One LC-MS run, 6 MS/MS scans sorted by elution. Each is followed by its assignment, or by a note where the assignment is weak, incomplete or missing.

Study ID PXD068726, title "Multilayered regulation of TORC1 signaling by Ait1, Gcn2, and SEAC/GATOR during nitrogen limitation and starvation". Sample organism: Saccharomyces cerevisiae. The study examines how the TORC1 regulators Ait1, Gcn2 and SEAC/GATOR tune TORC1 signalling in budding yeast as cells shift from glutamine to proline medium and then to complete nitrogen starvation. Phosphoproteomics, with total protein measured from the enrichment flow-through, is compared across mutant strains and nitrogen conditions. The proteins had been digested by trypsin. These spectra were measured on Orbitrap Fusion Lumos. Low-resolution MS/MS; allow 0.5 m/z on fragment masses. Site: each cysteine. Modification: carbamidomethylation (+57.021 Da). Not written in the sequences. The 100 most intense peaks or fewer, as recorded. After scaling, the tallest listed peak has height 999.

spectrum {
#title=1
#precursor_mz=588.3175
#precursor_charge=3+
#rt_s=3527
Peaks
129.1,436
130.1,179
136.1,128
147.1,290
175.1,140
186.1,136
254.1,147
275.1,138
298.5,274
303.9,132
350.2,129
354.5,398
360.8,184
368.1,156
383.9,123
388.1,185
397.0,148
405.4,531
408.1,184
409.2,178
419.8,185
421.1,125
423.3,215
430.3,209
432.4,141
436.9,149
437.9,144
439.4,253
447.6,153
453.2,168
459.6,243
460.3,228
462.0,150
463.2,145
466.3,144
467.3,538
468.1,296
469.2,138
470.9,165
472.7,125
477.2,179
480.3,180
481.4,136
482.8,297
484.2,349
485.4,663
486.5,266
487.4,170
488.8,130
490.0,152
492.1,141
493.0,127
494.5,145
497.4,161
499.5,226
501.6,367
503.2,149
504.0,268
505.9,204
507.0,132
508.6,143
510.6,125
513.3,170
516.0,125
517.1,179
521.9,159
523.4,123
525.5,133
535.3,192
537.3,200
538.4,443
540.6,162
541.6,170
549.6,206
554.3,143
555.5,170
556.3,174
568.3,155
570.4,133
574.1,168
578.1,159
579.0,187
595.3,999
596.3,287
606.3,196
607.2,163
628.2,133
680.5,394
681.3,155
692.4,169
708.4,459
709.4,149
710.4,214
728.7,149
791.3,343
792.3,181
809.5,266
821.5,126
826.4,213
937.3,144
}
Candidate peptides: {"RPNVQLTQSSS[+79.9663]PIKK": "highly likely", "RPNVQLTQSS[+79.9663]SPIKK": "less likely"}
Peak labels for the leading candidate:
mz,ion
147.1,y(1)
485.4,y(4)
826.4,y(7)
467.3,b(4)
595.3,b(5)
708.4,b(6)
809.5,b(7)
405.4,b(7)^2
350.2,b(3)-H2O
129.1,a(1) or y(1)-H2O
486.5,y(4) isotope
596.3,b(5) isotope
709.4,b(6) isotope

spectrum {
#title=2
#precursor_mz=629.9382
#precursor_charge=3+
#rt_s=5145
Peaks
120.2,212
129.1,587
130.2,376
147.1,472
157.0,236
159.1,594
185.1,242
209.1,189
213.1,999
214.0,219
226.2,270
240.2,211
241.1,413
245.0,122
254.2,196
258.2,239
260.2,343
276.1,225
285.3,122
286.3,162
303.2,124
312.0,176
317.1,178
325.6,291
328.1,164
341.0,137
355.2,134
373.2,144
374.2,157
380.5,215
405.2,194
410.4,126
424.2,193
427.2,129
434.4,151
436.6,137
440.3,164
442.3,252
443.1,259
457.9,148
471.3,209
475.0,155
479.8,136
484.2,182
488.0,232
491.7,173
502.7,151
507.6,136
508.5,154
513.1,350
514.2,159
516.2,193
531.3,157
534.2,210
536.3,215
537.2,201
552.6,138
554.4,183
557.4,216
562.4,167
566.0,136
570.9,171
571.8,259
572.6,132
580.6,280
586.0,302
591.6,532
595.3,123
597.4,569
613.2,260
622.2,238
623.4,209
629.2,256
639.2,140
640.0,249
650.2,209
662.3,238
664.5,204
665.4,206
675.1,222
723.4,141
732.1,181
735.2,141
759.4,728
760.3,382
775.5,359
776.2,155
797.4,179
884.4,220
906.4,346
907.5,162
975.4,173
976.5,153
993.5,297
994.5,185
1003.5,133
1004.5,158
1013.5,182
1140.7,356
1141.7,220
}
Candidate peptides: {"[+42.0106]-S[+79.9663]ESNAHFSFPKEEEK": "highly likely", "[+42.0106]-SES[+79.9663]NAHFSFPKEEEK": "less likely"}
Peak labels for the leading candidate:
mz,ion
147.1,y(1)
276.1,y(2)
405.2,y(3)
662.3,y(5)
759.4,y(6)
906.4,y(7)
993.5,y(8)
1140.7,y(9)
570.9,y(9)^2
639.2,y(10)^2
675.1,y(11)^2
732.1,y(12)^2
775.5,y(13)^2
491.7,b(8)^2
129.1,y(1)-H2O
258.2,y(2)-H2O
241.1,b(2)-H3PO4
328.1,b(3)-H3PO4
650.2,b(6)-H3PO4
325.6,b(6)-H3PO4^2
797.4,b(7)-H3PO4
884.4,b(8)-H3PO4
516.2,y(4)-H2O or b(9)-H3PO4^2
597.4,prec-H3PO4^3
120.2,imm F
760.3,y(6) isotope
907.5,y(7) isotope
994.5,y(8) isotope
1141.7,y(9) isotope

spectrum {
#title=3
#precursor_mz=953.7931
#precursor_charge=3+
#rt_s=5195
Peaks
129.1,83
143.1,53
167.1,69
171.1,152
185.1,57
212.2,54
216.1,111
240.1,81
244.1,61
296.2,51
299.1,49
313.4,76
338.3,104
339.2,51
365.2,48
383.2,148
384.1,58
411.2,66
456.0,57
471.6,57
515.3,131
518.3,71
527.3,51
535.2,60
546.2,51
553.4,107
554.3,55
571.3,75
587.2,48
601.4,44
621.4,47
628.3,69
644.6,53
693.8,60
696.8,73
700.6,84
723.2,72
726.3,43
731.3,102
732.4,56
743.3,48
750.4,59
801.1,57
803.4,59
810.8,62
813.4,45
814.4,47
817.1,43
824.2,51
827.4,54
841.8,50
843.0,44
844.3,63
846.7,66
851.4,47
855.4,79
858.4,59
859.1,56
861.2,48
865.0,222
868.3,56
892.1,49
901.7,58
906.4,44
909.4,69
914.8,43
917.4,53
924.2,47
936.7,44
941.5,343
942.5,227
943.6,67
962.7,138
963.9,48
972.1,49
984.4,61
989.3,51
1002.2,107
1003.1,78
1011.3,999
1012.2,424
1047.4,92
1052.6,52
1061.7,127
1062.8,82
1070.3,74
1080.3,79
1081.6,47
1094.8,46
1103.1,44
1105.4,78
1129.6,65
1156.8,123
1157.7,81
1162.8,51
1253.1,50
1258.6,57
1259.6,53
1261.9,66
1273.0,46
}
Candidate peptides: {"AVS[+79.9663]PTDSTPPSTHTEDSKPISEINLR": "more likely than not", "AVSPTDS[+79.9663]TPPSTHTEDSKPISEINLR": "less likely", "AVSPTDST[+79.9663]PPSTHTEDSKPISEINLR": "less likely"}
Peak labels for the leading candidate:
mz,ion
515.3,y(4)
731.3,y(6)
941.5,y(8)
1156.8,y(10)
962.7,y(17)^2
1011.3,y(18)^2
1061.7,y(19)^2
1162.8,y(21)^2
171.1,b(2)
338.3,b(3)
1002.2,y(18)-H2O^2
240.1,b(3)-H3PO4
518.3,b(5)-H2O
553.4,b(6)-H3PO4
803.4,b(16)-H3PO4^2
143.1,a(2)
732.4,y(6) isotope
942.5,y(8) isotope
1157.7,y(10) isotope

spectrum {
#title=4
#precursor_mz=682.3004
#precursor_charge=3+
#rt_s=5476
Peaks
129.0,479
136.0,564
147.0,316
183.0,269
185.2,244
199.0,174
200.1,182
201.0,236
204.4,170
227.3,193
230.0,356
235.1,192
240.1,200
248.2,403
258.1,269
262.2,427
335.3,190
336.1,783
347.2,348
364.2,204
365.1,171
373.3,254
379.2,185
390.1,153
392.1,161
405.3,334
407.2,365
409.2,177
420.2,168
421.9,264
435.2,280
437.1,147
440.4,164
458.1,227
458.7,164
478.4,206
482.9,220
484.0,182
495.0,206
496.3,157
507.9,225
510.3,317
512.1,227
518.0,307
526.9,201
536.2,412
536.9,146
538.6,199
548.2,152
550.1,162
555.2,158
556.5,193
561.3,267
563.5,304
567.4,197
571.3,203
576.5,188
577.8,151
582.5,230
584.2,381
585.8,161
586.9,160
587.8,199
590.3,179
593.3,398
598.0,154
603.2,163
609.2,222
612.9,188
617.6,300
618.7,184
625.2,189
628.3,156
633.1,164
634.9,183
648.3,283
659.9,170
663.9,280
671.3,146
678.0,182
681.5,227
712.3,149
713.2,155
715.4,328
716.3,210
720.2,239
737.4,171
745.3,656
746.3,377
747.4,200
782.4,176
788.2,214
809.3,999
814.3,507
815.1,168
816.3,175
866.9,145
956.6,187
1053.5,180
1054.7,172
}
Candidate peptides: {"RYSEVVT[+79.9663]SSFPSM[+15.9949]TDSR": "about even", "RYS[+79.9663]EVVTSSFPSM[+15.9949]TDSR": "about even", "RYSEVVTS[+79.9663]SFPSM[+15.9949]TDSR": "less likely"}
Peak labels for the leading candidate:
mz,ion
262.2,y(2)
625.2,y(5)
712.3,y(6)
809.3,y(7)
405.3,y(7)^2
407.2,b(3)
536.2,b(4)
814.3,y(15)-H3PO4^2
409.2,b(7)-H3PO4^2
496.3,b(9)-H3PO4^2
129.0,a(1)
379.2,a(3)
136.0,imm Y

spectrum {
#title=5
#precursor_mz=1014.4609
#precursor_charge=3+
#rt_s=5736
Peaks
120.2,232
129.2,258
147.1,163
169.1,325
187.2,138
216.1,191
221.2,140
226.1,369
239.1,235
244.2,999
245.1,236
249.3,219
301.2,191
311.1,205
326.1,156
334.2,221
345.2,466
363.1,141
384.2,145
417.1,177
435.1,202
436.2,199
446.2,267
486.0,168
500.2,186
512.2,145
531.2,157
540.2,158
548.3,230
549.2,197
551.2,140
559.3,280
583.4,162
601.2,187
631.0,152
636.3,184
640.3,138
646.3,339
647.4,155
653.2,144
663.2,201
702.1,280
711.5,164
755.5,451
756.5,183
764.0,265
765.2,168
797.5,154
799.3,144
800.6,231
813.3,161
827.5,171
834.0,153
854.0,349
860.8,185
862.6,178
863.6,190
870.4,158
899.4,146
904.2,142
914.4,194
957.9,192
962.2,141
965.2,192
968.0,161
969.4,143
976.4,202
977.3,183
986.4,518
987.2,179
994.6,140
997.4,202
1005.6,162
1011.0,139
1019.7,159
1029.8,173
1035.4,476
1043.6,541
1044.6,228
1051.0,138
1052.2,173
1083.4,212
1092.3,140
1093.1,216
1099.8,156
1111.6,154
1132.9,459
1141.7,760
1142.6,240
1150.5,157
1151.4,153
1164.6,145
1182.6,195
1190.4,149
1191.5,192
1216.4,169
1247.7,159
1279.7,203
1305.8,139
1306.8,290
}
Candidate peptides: {"ADFTNNPVNGYNESDHGRMS[+79.9663]PVLTTPK": "almost certain"}
Peak labels:
mz,ion
147.1,y(1)
244.2,y(2)
345.2,y(3)
446.2,y(4)
559.3,y(5)
755.5,y(7)
1035.4,y(18)^2
1141.7,y(20)^2
334.2,b(3)
435.1,b(4)
663.2,b(6)
226.1,y(2)-H2O
1111.6,y(10)-H3PO4
169.1,b(2)-H2O
531.2,b(5)-H2O
646.3,b(6)-NH3
1305.8,y(12)-H3PO4 or y(24)-H3PO4^2
120.2,imm F
647.4,b(6)-NH3 isotope
756.5,y(7) isotope

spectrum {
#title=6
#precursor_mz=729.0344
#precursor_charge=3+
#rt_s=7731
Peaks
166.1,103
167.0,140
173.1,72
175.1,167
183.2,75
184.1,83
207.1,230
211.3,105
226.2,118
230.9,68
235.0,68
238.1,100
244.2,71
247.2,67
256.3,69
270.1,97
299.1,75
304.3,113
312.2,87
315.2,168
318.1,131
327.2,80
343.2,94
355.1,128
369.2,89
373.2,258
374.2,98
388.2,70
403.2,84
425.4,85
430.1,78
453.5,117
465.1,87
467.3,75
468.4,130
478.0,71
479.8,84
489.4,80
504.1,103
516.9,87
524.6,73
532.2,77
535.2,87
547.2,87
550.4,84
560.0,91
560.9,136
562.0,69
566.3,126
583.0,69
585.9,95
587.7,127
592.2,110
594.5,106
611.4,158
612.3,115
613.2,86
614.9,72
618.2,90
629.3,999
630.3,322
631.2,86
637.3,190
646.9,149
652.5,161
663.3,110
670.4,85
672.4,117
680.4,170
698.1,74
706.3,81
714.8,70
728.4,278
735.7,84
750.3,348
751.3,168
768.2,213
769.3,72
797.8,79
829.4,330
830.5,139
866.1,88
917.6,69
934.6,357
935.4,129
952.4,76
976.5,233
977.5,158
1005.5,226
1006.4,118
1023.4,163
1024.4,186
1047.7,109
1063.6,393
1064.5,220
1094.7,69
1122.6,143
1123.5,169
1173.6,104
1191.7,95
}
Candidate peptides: {"RFS[+79.9663]PSLPSAVSFTVPEVER": "highly likely", "RFSPS[+79.9663]LPSAVSFTVPEVER": "less likely"}
Peak labels for the leading candidate:
mz,ion
175.1,y(1)
403.2,y(3)
629.3,y(5)
315.2,y(5)^2
829.4,y(7)
976.5,y(8)
1063.6,y(9)
768.2,b(6)
952.4,b(8)
1023.4,b(9)
1122.6,b(10)
373.2,b(3)-H3PO4
637.3,b(5)-H2O
670.4,b(6)-H3PO4
750.3,b(6)-H2O
680.4,b(13)-H3PO4^2
304.3,y(2) or b(2)
630.3,y(5) isotope
769.3,b(6) isotope
830.5,y(7) isotope
977.5,y(8) isotope
1064.5,y(9) isotope